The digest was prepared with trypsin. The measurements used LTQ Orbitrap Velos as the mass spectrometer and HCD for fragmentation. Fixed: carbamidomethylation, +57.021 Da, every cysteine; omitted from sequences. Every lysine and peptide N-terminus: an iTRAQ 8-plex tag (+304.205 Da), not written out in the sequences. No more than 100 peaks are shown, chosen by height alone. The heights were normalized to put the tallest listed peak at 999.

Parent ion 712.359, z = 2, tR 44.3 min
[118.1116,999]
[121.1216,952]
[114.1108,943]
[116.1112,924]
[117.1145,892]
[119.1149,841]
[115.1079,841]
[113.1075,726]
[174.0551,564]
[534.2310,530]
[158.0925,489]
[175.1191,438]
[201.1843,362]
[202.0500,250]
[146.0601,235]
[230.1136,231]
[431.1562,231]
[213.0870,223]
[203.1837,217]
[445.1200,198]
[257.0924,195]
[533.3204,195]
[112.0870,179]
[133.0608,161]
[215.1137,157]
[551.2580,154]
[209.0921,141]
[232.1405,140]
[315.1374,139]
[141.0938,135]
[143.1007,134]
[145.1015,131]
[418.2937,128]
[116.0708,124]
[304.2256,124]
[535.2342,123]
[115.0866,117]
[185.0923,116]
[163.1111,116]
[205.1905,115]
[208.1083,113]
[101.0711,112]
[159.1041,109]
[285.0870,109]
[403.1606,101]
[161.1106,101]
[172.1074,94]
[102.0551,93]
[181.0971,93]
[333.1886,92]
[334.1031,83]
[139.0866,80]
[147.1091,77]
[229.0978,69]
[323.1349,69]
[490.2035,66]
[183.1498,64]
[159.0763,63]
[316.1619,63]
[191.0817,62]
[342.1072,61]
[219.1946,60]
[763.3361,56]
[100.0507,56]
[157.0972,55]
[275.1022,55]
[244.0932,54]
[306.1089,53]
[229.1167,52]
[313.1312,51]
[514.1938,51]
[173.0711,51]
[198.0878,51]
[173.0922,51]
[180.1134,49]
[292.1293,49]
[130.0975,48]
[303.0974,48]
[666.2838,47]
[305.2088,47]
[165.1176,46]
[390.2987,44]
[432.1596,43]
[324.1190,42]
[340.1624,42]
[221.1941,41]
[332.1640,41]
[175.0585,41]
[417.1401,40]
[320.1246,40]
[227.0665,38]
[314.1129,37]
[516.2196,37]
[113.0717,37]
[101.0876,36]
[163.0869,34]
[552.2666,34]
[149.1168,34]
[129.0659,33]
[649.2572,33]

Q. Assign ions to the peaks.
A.
y1 +R	175.1191
y2 +G	232.1405
y3 +T	333.1886
y4 +W(diox)	551.2580
y5 +D	666.2838
y6 +P	763.3361
b1 +L	418.2937
b2 +D	533.3204
y1-NH3	158.0925
y2-NH3	215.1137
y3-NH3	316.1619
y4-NH3	534.2310
y5-NH3	649.2572
a1	390.2987
int(PDW(diox))	431.1562
Imm-Q	101.0711
Imm-R-NH3	112.0870
intact tag	305.2088
reporter ion	113.1075
reporter ion	114.1108
reporter ion	115.1079
reporter ion	116.1112
reporter ion	117.1145
reporter ion	118.1116
reporter ion	119.1149
reporter ion	121.1216
int(PDW(diox)) isotope	432.1596
y4-NH3 isotope	535.2342
y4 isotope	552.2666

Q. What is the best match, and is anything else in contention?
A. LDQPDW(diox)TGR
Reliability: good

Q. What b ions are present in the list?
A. b1 and b2.